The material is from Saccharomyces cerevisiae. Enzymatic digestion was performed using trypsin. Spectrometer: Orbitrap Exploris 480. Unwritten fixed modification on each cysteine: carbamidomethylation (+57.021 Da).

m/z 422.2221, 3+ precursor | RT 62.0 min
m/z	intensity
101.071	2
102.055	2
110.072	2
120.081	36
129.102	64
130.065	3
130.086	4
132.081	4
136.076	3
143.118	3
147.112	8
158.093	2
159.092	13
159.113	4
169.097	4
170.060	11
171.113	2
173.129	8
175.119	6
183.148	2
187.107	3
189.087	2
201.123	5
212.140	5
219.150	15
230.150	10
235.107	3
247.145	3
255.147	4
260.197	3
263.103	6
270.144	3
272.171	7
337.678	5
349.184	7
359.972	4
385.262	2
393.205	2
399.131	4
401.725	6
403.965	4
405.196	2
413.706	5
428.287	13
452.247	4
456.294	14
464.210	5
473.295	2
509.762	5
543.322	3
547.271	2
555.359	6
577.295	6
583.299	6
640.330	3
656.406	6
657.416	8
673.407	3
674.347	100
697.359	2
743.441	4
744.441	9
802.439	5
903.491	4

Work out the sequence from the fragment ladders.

The 3+ precursor ion, m/z 422.2221, has neutral mass 1263.644 Da.

y series, C-terminal residue first, counted from water plus a proton (19.018):
y1 175.119: +156.101 = R
y3 349.184: +174.065 = a gap consistent with S + S
y4 464.210: +115.026 = D
y5 577.295: +113.085 = L/I
y6 674.347: +97.052 = P
y7 802.439: +128.092 = K
y8 903.491: +101.052 = T
Subtracting the last y ion from MH+: 361.16 = a stretch that the mass alone does not identify

Result: <gap 361.16>TKPLD<gap 174.065>R, incomplete where a mass is shown. L is written for L/I.

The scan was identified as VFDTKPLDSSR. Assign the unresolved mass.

The gap of 361.16 is VFD, calculated 361.164.
The gap of 174.065 is SS, calculated 174.064.
Peptide mass: 1263.646 Da (calculated).

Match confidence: 0.99
Annotation:
120.081 imm(F)
158.093 y1-NH3
175.119 y1
212.140 internal TK-H2O
219.150 a2
230.150 internal TK
235.107 internal FD-CO
247.145 b2
263.103 internal FD
337.678 y6^2
349.184 y3
401.725 y7^2
452.247 y8^2
464.210 y4
509.762 y9^2
577.295 y5
583.299 y10^2
674.347 y6
802.439 y7
903.491 y8